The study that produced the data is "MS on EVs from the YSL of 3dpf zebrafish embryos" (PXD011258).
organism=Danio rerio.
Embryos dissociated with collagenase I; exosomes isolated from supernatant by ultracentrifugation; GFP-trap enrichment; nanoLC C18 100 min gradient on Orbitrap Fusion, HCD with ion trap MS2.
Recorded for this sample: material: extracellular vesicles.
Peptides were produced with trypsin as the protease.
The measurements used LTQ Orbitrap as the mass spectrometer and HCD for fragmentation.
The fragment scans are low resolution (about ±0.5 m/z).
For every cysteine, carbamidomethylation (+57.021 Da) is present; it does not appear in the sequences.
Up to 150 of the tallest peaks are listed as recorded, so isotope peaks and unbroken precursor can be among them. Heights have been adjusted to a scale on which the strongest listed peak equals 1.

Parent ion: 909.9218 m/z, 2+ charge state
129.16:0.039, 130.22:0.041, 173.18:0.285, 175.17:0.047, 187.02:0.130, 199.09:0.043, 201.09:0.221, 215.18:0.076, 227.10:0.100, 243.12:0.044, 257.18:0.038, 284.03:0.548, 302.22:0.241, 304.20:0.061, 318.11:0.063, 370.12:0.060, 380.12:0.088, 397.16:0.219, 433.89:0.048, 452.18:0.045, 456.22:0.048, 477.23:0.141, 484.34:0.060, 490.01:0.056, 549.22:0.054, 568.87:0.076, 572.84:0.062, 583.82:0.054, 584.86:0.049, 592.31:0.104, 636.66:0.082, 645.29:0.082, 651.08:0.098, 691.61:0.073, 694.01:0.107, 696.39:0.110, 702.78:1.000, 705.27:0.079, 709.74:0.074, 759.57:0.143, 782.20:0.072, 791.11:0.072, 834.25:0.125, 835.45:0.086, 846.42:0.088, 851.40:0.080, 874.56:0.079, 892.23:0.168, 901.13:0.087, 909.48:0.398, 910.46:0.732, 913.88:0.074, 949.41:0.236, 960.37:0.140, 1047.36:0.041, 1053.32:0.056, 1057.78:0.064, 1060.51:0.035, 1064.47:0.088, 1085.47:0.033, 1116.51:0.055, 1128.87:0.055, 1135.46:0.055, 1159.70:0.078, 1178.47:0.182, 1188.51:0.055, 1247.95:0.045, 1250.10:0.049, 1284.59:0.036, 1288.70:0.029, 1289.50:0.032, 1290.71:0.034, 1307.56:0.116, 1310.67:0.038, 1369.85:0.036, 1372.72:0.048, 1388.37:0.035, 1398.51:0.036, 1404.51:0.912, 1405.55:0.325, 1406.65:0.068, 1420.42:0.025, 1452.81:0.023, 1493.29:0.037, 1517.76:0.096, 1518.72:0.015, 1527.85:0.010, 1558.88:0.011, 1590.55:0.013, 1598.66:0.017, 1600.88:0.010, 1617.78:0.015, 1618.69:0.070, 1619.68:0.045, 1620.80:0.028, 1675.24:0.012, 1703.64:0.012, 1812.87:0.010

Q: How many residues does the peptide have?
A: 16 residues.

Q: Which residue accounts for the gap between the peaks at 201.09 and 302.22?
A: Between the peaks lies a gap of 101.13, matching threonine (T), for which the residue mass is 101.05.

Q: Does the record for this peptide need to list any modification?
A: The answer is no.

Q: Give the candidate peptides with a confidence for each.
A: {"TVTLPENDDELDSTNR": "99%"}

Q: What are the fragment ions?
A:
a2+ 173.18
y1+ 175.17
b2+ 201.09
b3-H2O+ 284.03
b3+ 302.22
b4-H2O+ 397.16
y4+ 477.23
a5+ 484.34
y5+ 592.31
y11-H2O++ 645.29
y12-H2O++ 694.01
y12++ 702.78
y6+ 705.27
y13++ 759.57
y7+ 834.25
y7+ isotope 835.45
precursor-H2O++ 901.13
y8+ 949.41
y9-NH3+ 1047.36
y9+ 1064.47
y10+ 1178.47
y11-H2O+ 1289.50
y11+ 1307.56
y12+ 1404.51
y12+ isotope 1405.55
y13+ 1517.76
y13+ isotope 1518.72
y14+ 1618.69
y14+ isotope 1619.68

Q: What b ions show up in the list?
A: b2 and b3.

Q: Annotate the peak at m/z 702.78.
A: That peak, m/z 702.78, is y12++: the last 12 residues (PENDDELDSTNR), charge 2+.